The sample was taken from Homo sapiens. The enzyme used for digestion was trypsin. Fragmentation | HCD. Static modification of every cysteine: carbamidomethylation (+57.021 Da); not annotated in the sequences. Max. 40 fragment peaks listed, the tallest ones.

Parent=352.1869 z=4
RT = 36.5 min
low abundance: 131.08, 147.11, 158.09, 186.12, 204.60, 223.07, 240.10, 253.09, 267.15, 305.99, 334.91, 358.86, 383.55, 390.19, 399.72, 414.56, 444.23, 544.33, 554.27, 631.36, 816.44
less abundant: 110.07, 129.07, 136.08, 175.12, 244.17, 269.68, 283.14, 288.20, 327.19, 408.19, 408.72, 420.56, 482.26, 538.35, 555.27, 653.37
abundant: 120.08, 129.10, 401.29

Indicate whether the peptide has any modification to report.
No, there is none to report.

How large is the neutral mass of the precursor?
1404.718 Da = 4 × (m/z − 1.00728).

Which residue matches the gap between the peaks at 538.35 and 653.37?
The spacing comes out at 115.02. That corresponds to aspartate (D), residue mass 115.03.

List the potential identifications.
  EQGKFYDHLLR [almost certain, 99%]

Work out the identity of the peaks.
[(110.07, "immonium H"), (120.08, "immonium F"), (136.08, "immonium Y"), (158.09, "y_1-NH3"), (175.12, "y_1"), (186.12, "int. GK"), (240.10, "b_2-H2O"), (253.09, "int. DH"), (269.68, "y_4++"), (288.20, "y_2"), (327.19, "y_5++"), (383.55, "y_9+++"), (399.72, "y_6-H2O++"), (401.29, "y_3"), (408.72, "y_6++"), (482.26, "y_7++"), (538.35, "y_4"), (653.37, "y_5"), (816.44, "y_6")]

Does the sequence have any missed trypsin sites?
The sequence shows 1: after K4.

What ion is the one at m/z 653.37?
The peak at m/z 653.37 belongs to y_5, i.e. the last 5 residues (DHLLR), charge 1+.

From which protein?
Tumor necrosis factor receptor superfamily member 13B (TNFRSF13B, O14836), residues 74 to 84.